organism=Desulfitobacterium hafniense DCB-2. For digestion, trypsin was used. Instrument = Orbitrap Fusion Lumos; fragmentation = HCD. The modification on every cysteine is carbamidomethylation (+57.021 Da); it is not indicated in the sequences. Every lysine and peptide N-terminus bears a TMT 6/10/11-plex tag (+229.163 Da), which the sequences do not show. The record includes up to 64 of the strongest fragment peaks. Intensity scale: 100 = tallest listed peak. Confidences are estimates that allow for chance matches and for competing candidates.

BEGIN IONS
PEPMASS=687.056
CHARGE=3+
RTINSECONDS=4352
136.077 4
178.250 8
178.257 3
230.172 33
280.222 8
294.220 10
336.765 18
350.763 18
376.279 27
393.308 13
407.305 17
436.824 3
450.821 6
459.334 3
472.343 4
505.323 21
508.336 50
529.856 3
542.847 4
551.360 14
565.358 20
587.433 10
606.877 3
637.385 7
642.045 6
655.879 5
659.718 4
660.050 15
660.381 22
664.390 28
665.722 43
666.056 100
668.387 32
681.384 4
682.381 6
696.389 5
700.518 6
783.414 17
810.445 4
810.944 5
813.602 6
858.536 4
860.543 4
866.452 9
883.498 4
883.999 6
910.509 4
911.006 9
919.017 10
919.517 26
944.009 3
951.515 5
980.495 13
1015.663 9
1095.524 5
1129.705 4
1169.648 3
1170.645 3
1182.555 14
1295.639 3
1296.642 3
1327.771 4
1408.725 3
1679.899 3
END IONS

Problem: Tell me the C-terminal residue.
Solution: K, lysine.

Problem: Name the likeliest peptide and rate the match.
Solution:
1) KLISDNM[Oxidation]DYEK: 99%

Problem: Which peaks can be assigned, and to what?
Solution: 666.056 [prec-CH4SO+++ iso1] | 508.336 [b5++] | 665.722 [prec-CH4SO+++] | 230.172 [cleaved tag] | 668.387 [y3] | 376.279 [y1] | 505.323 [y2] | 565.358 [b6++] | 350.763 [b2++] | 783.414 [y4] | 407.305 [b3++] | 1182.555 [y8-CH4SO] | 980.495 [y6-CH4SO] | 294.220 [b1++] | 587.433 [b1] | 1015.663 [b5] | 866.452 [y5-CH4SO] | 813.602 [b3] | 450.821 [b4++] | 700.518 [b2] | 696.389 [b8++] | 1095.524 [y7-CH4SO] | 1327.771 [b8-CH4SO] | 681.384 [prec-NH3+++] | 136.077 [immonium Y] | 1129.705 [b6] | 1296.642 [y9-CH4SO iso1] | 1295.639 [y9-CH4SO] | 1408.725 [y10-CH4SO]

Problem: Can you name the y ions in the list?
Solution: y1, y2, y3 and y4.

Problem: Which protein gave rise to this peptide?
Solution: ATP synthase subunit a (atpB, B8FZ40), residues 61 to 71.

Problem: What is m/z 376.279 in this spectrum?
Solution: The ion y1 gives the peak at m/z 376.279; it corresponds to the last residue (K), charge 1+.